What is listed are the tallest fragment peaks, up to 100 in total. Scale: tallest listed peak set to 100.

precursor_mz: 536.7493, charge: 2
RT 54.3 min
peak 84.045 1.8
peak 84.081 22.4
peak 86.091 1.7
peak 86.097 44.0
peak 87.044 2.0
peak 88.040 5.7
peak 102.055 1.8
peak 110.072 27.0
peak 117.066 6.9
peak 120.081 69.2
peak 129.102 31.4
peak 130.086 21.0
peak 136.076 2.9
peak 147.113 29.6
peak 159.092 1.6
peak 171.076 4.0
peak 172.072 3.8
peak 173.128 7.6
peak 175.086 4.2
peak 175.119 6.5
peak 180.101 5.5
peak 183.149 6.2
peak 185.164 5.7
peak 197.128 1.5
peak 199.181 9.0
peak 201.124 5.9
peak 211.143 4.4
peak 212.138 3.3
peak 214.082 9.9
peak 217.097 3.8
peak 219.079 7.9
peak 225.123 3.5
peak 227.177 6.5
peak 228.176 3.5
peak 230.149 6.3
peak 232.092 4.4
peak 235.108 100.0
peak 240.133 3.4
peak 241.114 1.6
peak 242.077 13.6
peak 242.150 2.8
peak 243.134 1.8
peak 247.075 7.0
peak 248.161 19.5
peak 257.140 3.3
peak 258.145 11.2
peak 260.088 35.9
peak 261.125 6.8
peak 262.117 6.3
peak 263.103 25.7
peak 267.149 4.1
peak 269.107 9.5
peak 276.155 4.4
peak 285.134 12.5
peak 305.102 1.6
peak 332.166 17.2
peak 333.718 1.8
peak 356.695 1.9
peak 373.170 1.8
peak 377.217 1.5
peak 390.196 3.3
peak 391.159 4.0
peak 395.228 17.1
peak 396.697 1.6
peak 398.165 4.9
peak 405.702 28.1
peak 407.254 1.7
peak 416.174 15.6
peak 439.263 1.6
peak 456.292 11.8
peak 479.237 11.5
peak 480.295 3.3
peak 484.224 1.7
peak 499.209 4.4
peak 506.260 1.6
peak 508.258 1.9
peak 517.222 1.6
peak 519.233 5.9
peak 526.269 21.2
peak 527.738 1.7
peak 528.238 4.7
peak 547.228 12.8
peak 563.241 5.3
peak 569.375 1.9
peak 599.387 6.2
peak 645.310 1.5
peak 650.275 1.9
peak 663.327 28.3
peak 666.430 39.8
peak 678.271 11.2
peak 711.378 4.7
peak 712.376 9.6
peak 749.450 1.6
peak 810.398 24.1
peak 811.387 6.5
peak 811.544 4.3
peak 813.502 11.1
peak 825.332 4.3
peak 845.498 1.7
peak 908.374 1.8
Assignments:
147.113 → y1
248.161 → y2
395.228 → y3
526.269 → y4
663.327 → y5
332.166 → y5 2+
810.398 → y6
405.702 → y6 2+
479.237 → y7 2+
263.103 → b2
547.228 → b4
678.271 → b5
825.332 → b6
129.102 → y1-H2O
130.086 → y1-NH3
230.149 → y2-H2O
377.217 → y3-H2O
508.258 → y4-H2O
396.697 → y6-H2O 2+
908.374 → b7-H2O
88.040 → a1
235.108 → a2
519.233 → a4
650.275 → a5
528.238 → precursor-NH3 2+
241.114 → int. HM-CO
257.140 → int. FH-CO
269.107 → int. HM
285.134 → int. FH
416.174 → int. FHM
517.222 → int. HMFT
563.241 → int. FFHM
84.081 → imm K-NH3
110.072 → imm H
120.081 → imm F
Best hit: DFFHMFTK, probability 99%
Modifications: none
Share of listed intensity explained: 60%
Backbone bonds with an ion: 7 of 7
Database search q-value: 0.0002
Taxon: Psylliodes chrysocephalus
Neutral mass: 1071.484 Da
Order not shown by the fragments: none

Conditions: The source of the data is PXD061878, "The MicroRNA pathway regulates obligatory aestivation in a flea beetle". The sample was taken from Psylliodes chrysocephalus. Conditions of this sample: material: whole body, adult females (pool of 4). The digesting enzyme was trypsin. Data were collected with HCD fragmentation on Q Exactive.